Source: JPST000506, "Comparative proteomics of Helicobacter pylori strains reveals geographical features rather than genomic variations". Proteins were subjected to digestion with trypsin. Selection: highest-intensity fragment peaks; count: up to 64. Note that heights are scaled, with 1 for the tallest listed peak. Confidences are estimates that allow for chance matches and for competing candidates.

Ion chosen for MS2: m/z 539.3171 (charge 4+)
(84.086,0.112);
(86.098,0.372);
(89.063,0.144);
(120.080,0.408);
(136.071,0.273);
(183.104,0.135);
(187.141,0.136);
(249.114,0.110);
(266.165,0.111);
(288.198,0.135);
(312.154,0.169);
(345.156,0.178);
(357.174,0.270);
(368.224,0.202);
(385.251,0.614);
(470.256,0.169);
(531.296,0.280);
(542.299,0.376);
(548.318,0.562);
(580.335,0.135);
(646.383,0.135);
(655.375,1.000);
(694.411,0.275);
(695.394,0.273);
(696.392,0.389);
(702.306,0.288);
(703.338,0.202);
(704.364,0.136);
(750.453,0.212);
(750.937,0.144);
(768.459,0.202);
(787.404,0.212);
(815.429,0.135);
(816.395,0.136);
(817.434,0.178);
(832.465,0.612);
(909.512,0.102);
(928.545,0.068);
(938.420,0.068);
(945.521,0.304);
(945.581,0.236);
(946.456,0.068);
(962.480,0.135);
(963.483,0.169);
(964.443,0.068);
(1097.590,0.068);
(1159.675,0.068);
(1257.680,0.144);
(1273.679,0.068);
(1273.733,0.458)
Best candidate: (+57.02)-KLNEIILNTILSTLNNRK 0.60 or K(+57.02)LNEIILNTILSTLNNRK 0.10
Fragment annotation for the leading candidate: 86.098 [imm(L/I)]; 357.174 [internal LNE]; 385.251 [a3]; 470.256 [internal LNEI]; 531.296 [y4]; 542.299 [b4]; 580.335 [y10++]; 655.375 [b5]; 696.392 [b12-H2O++]; 750.453 [y13++]; 768.459 [b6]; 815.429 [y7-NH3]; 832.465 [y7]; 928.545 [y16++]; 945.521 [y8]; 1159.675 [y10]; 1273.733 [y11]